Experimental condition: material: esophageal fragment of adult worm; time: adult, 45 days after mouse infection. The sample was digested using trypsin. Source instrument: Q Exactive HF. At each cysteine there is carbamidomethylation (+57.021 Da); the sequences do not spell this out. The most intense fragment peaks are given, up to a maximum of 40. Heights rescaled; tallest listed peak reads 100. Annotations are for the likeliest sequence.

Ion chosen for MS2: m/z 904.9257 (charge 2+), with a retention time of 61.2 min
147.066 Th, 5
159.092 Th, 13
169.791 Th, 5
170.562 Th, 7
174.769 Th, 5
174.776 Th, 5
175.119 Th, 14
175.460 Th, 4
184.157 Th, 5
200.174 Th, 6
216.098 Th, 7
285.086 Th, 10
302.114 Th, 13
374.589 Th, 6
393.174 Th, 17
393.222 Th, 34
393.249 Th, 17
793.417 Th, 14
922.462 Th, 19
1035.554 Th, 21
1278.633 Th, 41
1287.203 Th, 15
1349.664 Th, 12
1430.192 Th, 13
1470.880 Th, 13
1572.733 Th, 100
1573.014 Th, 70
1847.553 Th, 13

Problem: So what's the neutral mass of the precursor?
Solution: From (m/z − 1.00728) × 2 we get 1807.837 Da.

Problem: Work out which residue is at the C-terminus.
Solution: Arginine (R)

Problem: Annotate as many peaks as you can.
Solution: y1 +R at 175.12; y6 at 793.42; y7 +E at 922.46; y8 +I at 1035.55; y10 +NE at 1278.63; y11 +A at 1349.66; b2 +WD at 302.11; imm(W) at 159.09

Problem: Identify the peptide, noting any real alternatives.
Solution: {"WDASANEIEYINEVR": "99%"}

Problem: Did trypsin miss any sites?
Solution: It has none.

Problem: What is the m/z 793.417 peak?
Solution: m/z 793.417 is assigned as y6, that is, the last 6 residues (YINEVR), charge 1+.